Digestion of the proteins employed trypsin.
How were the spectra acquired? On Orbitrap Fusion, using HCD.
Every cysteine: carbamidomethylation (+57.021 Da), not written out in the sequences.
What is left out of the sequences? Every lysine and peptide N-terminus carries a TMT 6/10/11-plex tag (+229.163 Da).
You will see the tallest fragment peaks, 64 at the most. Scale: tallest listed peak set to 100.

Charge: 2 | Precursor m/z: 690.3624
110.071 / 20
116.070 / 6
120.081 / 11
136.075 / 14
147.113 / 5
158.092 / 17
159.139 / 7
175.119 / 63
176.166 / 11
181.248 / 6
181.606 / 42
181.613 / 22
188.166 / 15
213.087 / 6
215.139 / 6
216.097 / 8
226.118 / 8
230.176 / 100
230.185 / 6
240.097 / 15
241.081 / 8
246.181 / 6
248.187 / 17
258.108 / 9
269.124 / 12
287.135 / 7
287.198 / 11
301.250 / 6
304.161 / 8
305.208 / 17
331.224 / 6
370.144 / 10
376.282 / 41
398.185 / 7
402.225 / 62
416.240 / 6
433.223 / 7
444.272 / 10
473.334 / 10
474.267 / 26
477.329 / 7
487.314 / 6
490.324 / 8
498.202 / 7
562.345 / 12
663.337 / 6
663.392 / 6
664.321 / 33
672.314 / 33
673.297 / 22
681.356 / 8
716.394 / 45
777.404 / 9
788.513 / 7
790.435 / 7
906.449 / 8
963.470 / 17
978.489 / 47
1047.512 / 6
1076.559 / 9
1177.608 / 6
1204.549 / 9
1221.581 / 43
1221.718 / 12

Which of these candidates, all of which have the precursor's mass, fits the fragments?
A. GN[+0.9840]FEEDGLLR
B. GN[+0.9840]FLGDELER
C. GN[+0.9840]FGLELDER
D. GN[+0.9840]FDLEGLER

D.

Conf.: firm, 99%
Explained peaks: F immonium 120.08 | y(1)-NH3 158.09 | y(1) 175.12 | y(2)-NH3 287.14 | b(1) 287.20 | y(2) 304.16 | b(2) 402.23 | y(4) 474.27 | b(4) 664.32 | p-H2O 2+ 681.36 | y(6) 716.39 | b(5) 777.40 | b(6) 906.45 | b(7) 963.47 | y(8) 978.49 | b(8) 1076.56